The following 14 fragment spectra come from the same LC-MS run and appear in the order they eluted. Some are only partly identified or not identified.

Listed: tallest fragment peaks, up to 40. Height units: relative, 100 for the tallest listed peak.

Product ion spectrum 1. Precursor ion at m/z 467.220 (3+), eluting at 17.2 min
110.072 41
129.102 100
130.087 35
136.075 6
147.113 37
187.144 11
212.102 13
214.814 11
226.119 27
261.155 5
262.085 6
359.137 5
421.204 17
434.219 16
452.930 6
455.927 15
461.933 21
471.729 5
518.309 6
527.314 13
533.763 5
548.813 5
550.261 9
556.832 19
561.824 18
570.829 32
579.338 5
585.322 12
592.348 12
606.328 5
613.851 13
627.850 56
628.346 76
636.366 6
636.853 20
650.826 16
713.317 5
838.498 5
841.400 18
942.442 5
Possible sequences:
1. PNM(+15.99)VTPGHACTQK - high, 99%
Monoisotopic mass: 1398.6384 Da
Matched intensity: 39%
Bonds covered: 7 of 12
Peaks accounted for: y1 +K 147.11, y5 550.26, y8 +PGH 841.40, y8^2+ 421.20, y9 +T 942.44, y9^2+ 471.73, b2 +PN 212.10, b3 +M(+15.99) 359.14, b7 713.32, y1-18 129.10, y1-17 130.09, imm H 110.07

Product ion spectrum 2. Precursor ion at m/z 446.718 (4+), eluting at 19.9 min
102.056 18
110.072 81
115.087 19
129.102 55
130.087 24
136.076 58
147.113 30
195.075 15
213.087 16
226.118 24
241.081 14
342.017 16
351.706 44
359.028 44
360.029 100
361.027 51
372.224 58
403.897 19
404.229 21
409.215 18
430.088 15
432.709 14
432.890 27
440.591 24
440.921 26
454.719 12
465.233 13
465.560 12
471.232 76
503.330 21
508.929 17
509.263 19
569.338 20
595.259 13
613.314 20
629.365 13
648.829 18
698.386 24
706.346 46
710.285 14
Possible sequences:
1. EEIDAHRDDYHRVK as its M+1 isotope - high, 99%
Monoisotopic mass: 1781.8445 Da
Matched intensity: 48%
Bonds covered: 7 of 13
Peaks accounted for: y1 +K 147.11, y5^2+ 351.71, y6^2+ +D 409.22, y9^2+ +HRD 613.31, y10^2+ +A 648.83, y10^3+ 432.89, y11^2+ +D 706.35, y11^3+ 471.23, y12^3+ +I 508.93, y1-18 129.10, y1-17 130.09, b2-18 241.08, a1 102.06, imm H 110.07, imm Y 136.08, y12^3+ M+1 509.26

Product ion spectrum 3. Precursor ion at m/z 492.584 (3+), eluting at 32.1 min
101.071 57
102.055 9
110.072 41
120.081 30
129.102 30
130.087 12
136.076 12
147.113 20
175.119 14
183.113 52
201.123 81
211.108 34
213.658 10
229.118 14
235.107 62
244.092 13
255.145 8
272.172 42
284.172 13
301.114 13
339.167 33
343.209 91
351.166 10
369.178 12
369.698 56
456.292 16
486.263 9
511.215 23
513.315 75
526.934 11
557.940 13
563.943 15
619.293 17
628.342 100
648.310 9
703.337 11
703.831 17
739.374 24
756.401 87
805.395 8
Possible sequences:
1. SREIGQSVDEVEK - medium, 80%
Peaks accounted for: y1 +K 147.11, y5 619.29, y7 +SV 805.40, b4 486.26, y1-18 129.10, y1-17 130.09, y6-17^2+ 351.17, imm Q 101.07, imm E 102.06

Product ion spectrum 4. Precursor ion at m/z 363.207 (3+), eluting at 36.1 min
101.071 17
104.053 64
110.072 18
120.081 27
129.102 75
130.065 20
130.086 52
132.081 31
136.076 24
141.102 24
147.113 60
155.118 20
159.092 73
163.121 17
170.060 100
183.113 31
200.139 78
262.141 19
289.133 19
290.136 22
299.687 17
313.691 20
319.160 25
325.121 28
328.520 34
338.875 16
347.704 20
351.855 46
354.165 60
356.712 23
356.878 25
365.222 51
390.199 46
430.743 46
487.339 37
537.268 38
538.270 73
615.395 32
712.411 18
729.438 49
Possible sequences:
1. NLMNQARLK - high, 99%
Monoisotopic mass: 1086.5968 Da
Matched intensity: 41%
Bonds covered: 5 of 8
Peaks accounted for: y1 +K 147.11, y4 +ARL 487.34, y5 +Q 615.40, y6 +N 729.44, y6^2+ 365.22, y7^2+ +M 430.74, y1-18 129.10, y1-17 130.09, y5-17^2+ 299.69, y6-17 712.41, y6-17^2+ 356.71, a2 200.14, imm Q 101.07, imm M 104.05

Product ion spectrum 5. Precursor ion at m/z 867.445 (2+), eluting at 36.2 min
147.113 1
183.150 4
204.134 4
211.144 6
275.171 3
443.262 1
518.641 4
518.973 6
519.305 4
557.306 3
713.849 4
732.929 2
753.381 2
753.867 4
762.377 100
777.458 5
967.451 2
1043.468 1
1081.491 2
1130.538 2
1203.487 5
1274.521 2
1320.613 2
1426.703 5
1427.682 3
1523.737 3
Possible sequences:
1. PLPPAQSQTQEGGPAAGK - fairly high, 90%
Monoisotopic mass: 1732.8744 Da
Matched intensity: 79%
Bonds covered: 8 of 17
Peaks accounted for: y1 +K 147.11, y2 +G 204.13, y3 +A 275.17, y5 +PA 443.26, y7 +GG 557.31, y12 1130.54, y15 +PAQ 1426.70, y15^2+ 713.85, y16 +P 1523.74, y16^2+ 762.38, b2 +PL 211.14, y16-18^2+ 753.38, y16-17^2+ 753.87, a2 183.15

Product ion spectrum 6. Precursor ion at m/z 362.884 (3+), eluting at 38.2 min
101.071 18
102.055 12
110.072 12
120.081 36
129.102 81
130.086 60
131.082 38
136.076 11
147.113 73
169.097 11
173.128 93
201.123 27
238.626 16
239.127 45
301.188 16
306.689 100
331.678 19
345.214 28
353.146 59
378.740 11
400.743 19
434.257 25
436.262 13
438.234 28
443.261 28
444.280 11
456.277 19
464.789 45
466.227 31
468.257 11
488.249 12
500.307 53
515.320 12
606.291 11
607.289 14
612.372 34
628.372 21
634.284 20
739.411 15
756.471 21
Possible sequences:
1. TVESIRVPGK as its M+1 isotope - medium, 80%
Peaks accounted for: y1 +K 147.11, y3 +PG 301.19, y7 756.47, y7^2+ 378.74, y8^2+ +E 443.26, b2 +TV 201.12, y1-18 129.10, y1-17 130.09, y8-18^2+ 434.26, a2 173.13, imm E 102.06

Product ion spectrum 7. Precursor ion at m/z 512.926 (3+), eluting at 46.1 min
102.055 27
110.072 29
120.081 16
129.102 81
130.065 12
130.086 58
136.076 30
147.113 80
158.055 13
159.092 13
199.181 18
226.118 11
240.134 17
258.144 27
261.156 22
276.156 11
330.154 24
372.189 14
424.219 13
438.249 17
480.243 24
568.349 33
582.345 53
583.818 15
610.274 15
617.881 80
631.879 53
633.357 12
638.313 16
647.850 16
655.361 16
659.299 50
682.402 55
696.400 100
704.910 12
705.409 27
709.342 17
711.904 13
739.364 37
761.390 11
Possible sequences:
1. PVDPAPTTVPDGENK - medium, 80%
Peaks accounted for: y1 +K 147.11, y2 +N 261.16, y6 659.30, y6^2+ 330.15, b5 480.24, y1-18 129.10, y1-17 130.09, y3-18 372.19, b8-18 761.39, imm E 102.06

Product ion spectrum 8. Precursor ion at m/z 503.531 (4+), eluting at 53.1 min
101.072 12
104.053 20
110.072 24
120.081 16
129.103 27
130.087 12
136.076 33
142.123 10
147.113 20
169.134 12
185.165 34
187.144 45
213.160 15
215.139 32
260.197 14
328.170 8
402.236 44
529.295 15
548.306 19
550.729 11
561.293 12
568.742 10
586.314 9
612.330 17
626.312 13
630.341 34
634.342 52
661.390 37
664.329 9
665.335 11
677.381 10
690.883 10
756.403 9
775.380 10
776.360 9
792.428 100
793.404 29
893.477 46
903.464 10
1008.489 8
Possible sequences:
1. ARVMATIGVTRGLGDHDLK as its M+1 isotope - fairly high, 90%
Monoisotopic mass: 2009.0840 Da
Matched intensity: 28%
Bonds covered: 5 of 18
Peaks accounted for: y1 +K 147.11, y2 +L 260.20, y12^2+ 634.34, y13^2+ +I 690.88, b5 529.30, b6 +T 630.34, y1-18 129.10, y1-17 130.09, b6-18 612.33, imm M 104.05, imm H 110.07

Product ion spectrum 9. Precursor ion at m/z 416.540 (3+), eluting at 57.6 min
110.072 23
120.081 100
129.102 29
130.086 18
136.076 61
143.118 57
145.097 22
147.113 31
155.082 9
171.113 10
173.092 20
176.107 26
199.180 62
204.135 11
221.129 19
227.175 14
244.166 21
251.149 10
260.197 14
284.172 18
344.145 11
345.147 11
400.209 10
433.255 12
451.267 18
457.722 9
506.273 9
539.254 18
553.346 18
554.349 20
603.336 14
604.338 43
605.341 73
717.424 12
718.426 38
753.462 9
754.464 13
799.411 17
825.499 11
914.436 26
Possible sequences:
1. AVYDFDRFSK - fairly high, 85%
Monoisotopic mass: 1246.5982 Da
Matched intensity: 40%
Bonds covered: 4 of 9
Peaks accounted for: y1 +K 147.11, y6 799.41, y6^2+ 400.21, y7 +D 914.44, y7^2+ 457.72, y8^2+ +Y 539.25, b2 +AV 171.11, y1-18 129.10, y1-17 130.09, a2 143.12, imm F 120.08, imm Y 136.08

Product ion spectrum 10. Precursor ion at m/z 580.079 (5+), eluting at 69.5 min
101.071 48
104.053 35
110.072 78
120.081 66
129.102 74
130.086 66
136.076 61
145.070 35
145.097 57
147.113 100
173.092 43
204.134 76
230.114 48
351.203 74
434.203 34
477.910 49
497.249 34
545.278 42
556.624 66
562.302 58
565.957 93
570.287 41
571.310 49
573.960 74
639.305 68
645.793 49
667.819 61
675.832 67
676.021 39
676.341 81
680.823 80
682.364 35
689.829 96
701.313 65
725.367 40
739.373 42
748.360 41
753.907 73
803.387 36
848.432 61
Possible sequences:
1. MMRARQYPWGTVQVENEAHCDFVK as its M+1 isotope - low, 60%
Peaks accounted for: y1 +K 147.11, y11^2+ 645.79, b10^2+ 639.31, b11^2+ +T 689.83, b13^2+ +VQ 803.39, y1-18 129.10, y1-17 130.09, y12-17^2+ 701.31, b11-18^2+ 680.82, imm Q 101.07, imm M 104.05, imm H 110.07, imm F 120.08, imm Y 136.08

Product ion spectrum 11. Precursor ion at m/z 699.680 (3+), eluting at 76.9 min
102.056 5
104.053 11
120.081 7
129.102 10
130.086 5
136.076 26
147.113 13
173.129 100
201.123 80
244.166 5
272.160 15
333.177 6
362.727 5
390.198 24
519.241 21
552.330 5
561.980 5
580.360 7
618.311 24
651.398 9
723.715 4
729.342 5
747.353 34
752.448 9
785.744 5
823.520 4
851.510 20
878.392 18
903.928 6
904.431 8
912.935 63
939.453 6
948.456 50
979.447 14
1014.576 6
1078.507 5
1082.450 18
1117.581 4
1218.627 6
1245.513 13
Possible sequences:
1. SLAPNRIVYCTMEVEGGEK as its M+1 isotope - high, 99%
Monoisotopic mass: 2095.0078 Da
Matched intensity: 93%
Bonds covered: 14 of 18
Peaks accounted for: y1 +K 147.11, y3 +GE 333.18, y4 +G 390.20, y5 +E 519.24, y6 +V 618.31, y7 +E 747.35, y8 +M 878.39, y9 +T 979.45, y10 +C 1082.45, y11 +Y 1245.51, y13^2+ +IV 729.34, y16^2+ +PNR 912.94, y17^2+ +A 948.46, b2 +SL 201.12, b3 +A 272.16, b7 752.45, b8 +V 851.51, b9 +Y 1014.58, b10 +C 1117.58, b11 +T 1218.63, y1-18 129.10, y1-17 130.09, y16-18^2+ 903.93, y17-18^2+ 939.45, a2 173.13, a3 244.17, a8 823.52, int PNRIV 580.36, imm E 102.06, imm M 104.05, imm Y 136.08, y16-18^2+ M+1 904.43

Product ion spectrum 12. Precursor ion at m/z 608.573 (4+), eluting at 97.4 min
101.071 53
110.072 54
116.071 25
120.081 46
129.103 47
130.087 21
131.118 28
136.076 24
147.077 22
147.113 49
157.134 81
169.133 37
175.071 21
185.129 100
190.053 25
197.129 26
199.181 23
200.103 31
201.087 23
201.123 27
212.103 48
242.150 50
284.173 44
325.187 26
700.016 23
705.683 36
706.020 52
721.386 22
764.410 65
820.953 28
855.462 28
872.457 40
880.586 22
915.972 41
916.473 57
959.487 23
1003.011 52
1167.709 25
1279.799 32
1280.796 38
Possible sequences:
1. LALQSSSCLSLFRDEVFHIHK as its M+1 isotope - fairly high, 90%
Monoisotopic mass: 2429.2525 Da
Matched intensity: 61%
Bonds covered: 9 of 20
Peaks accounted for: y1 +K 147.11, y2 +H 284.17, y12^2+ 764.41, y13^2+ +L 820.95, y14^2+ +C 872.46, y15^2+ +S 915.97, y16^2+ +S 959.49, y17^2+ +S 1003.01, b2 +LA 185.13, y1-18 129.10, y1-17 130.09, a2 157.13, int SS-28 147.08, int SS 175.07, int LS 201.12, int LQ 242.15, imm Q 101.07, imm H 110.07, imm F 120.08, y15^2+ M+1 916.47

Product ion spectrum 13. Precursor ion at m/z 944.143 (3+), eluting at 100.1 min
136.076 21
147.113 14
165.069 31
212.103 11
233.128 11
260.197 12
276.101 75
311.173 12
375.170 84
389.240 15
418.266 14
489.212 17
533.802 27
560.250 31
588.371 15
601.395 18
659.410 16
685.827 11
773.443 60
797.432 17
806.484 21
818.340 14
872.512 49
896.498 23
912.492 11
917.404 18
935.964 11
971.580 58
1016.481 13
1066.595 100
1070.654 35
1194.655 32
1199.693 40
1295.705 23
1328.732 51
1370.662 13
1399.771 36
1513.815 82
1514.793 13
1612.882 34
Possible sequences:
1. GQDGRIGIVGGCQEYTGAPYFAGISALK as its M+2 isotope - fairly high, 90%
Monoisotopic mass: 2827.3963 Da
Matched intensity: 30%
Bonds covered: 12 of 27
Peaks accounted for: y1 +K 147.11, y2 +L 260.20, y4 +SA 418.27, y6 +GI 588.37, y7 +A 659.41, y8 +F 806.48, y10 +PY 1066.60, y10^2+ 533.80, y12 +GA 1194.66, y13 +T 1295.71, b8 797.43, b9 +V 896.50, b14 1370.66, b14^2+ 685.83, imm Y 136.08

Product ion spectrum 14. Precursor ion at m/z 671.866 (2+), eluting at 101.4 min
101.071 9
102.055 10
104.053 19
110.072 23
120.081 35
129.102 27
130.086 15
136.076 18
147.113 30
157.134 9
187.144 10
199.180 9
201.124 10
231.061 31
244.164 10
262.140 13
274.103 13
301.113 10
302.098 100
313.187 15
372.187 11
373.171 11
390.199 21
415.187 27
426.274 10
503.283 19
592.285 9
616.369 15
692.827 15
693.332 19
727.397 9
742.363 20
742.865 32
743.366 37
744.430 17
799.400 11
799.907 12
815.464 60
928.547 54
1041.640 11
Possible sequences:
1. DN(+0.98)ALLAQLIQDK - high, 98%
Monoisotopic mass: 1341.7140 Da
Matched intensity: 62%
Bonds covered: 10 of 11
Peaks accounted for: y1 +K 147.11, y2 +D 262.14, y3 +Q 390.20, y4 +I 503.28, y5 +L 616.37, y6 +Q 744.43, y7 +A 815.46, y8 +L 928.55, y9 +L 1041.64, b2 +DN(+0.98) 231.06, b3 +A 302.10, b4 +L 415.19, y1-18 129.10, y1-17 130.09, y3-18 372.19, y3-17 373.17, y6-17 727.40, a3 274.10, int LAQ 313.19, int LLAQ 426.27, imm Q 101.07

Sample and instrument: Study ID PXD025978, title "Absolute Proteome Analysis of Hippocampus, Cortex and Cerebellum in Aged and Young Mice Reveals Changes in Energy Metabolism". Taxon: Mus musculus. Brain regions lysed in SDS; MED FASP digestion with LysC then trypsin without cysteine alkylation; LC-MS/MS on Q Exactive HF; MaxQuant analysis with total protein approach quantification. Experimental condition: strain: C57BL/10J; extract: SDS lysate, MED FASP LysC and trypsin digest. Protease for the digest: trypsin. Instrument: Q Exactive HF (fragmentation by HCD).